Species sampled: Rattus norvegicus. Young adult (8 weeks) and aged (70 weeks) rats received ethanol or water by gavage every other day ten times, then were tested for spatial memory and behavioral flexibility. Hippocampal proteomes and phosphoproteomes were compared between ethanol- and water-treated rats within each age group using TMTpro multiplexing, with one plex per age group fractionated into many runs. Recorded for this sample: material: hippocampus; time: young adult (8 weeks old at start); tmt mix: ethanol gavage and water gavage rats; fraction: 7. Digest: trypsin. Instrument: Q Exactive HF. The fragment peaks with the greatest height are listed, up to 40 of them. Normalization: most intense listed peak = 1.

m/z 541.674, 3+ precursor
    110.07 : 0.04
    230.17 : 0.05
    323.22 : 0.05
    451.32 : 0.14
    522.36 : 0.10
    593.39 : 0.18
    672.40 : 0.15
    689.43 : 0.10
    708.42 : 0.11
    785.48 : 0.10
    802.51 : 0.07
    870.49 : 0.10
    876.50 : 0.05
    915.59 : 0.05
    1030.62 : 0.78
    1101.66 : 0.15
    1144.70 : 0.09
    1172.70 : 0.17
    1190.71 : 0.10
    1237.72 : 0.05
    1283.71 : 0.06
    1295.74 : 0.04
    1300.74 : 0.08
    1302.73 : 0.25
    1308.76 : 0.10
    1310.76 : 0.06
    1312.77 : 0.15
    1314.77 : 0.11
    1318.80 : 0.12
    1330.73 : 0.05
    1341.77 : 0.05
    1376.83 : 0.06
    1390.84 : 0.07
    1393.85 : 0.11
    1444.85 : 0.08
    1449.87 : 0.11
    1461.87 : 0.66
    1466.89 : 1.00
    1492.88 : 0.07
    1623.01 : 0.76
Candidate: [TMTpro]-RVELLDAAK[TMTpro] (99%)
PTMs: a TMTpro tag on the N-terminus and a TMTpro tag on K9; Elemental formula: C60[13C]14H129N15[15N]4O20; Calculated mass: 1622.0012 Da; Share of listed intensity explained: 45%; Backbone bonds with an ion: 6 of 8; Protein: N-acylglucosamine 2-epimerase (Renbp, P51607); Protein positions: 77-85; Taxon: Rattus norvegicus; Measured neutral mass: 1622.000 Da; Residues whose order the peaks leave open: R1-E3
What each peak is:
451.32: y1
522.36: y2
593.39: y3
672.40: b3-17
689.43: b3
708.42: y4
785.48: b4-17
802.51: b4
915.59: b5
1030.62: b6
1101.66: b7
1144.70: a8
1172.70: b8
1623.01: precursor